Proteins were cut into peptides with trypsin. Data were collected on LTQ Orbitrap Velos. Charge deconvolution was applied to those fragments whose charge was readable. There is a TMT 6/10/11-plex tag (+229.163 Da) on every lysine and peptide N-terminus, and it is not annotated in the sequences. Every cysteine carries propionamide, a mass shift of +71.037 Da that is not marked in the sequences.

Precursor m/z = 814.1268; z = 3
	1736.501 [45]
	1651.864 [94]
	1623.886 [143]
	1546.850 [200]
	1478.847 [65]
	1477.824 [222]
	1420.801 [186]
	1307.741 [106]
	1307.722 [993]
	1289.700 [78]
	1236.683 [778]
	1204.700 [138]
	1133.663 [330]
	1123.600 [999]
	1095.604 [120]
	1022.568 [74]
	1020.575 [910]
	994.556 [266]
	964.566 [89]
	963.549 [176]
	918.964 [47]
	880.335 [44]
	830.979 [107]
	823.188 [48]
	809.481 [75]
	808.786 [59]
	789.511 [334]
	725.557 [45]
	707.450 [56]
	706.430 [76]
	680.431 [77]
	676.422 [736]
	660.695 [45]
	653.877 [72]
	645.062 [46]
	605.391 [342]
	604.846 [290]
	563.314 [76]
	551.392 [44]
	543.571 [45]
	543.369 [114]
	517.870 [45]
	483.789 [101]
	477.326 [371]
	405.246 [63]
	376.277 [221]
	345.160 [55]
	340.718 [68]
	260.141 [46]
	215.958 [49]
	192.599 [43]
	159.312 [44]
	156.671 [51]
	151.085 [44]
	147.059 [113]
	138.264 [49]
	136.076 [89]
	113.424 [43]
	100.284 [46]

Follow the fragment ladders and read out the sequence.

The precursor has m/z 814.1268 and charge 3+, which gives a neutral mass of 2439.359 Da.

Reading from the C-terminal end, the y series starts at water plus a proton (19.018):
y1 376.277: +357.259 = K(+229.16)
y2 477.326: +101.049 = T
y3 605.391: +128.065 = Q
y4 676.422: +71.031 = A
y5 789.511: +113.089 = L/I
y6 963.549: +174.038 = C(+71.04)
y7 1020.575: +57.026 = G
y8 1133.663: +113.088 = L/I
y9 1204.700: +71.037 = A
Difference between MH+ and the last y ion: 1235.67 = an open gap

b ions: N-terminus first, starting mass one proton (1.007):
b(n) 543.369: +542.362 = an open gap
b(n) 680.431: +137.062 = H
b(n) 809.481: +129.050 = E
b(n) 994.556: +185.075 = maybe A + N, or G + Q; order not shown
b(n) 1123.600: +129.044 = E
b(n) 1236.683: +113.083 = L/I
b(n) 1307.722: +71.039 = A
b(n) 1420.801: +113.079 = L/I
b(n) 1477.824: +57.023 = G
b(n) 1651.864: +174.040 = C(+71.04)

These singly charged ions give only part of the sequence: <gap 542.362>HE<gap 185.075>ELALGCLAQTK. Mass does not tell L from I, so L stands for either.

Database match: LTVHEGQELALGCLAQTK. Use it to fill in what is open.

542.362 Da is [+229.1629]-LTV, whose residues add up to 542.363.
185.075 Da is GQ, whose residues add up to 185.080.
Its calculated mass is 2439.356 Da, and the precursor gives 2439.359.

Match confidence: 99%
Interpreted peaks: 376.277 (y1) | 477.326 (y2) | 605.391 (y3) | 676.422 (y4) | 789.511 (y5) | 963.549 (y6) | 1020.575 (y7) | 1133.663 (y8) | 1204.700 (y9) | 543.369 (b3) | 680.431 (b4) | 340.718 (b4++) | 809.481 (b5) | 405.246 (b5++) | 994.556 (b7) | 1123.600 (b8) | 1236.683 (b9) | 1307.722 (b10) | 1420.801 (b11) | 1477.824 (b12) | 1651.864 (b13) | 1289.700 (b10-H2O) | 1095.604 (a8) | 1623.886 (a13) | 345.160 (internal-LGC)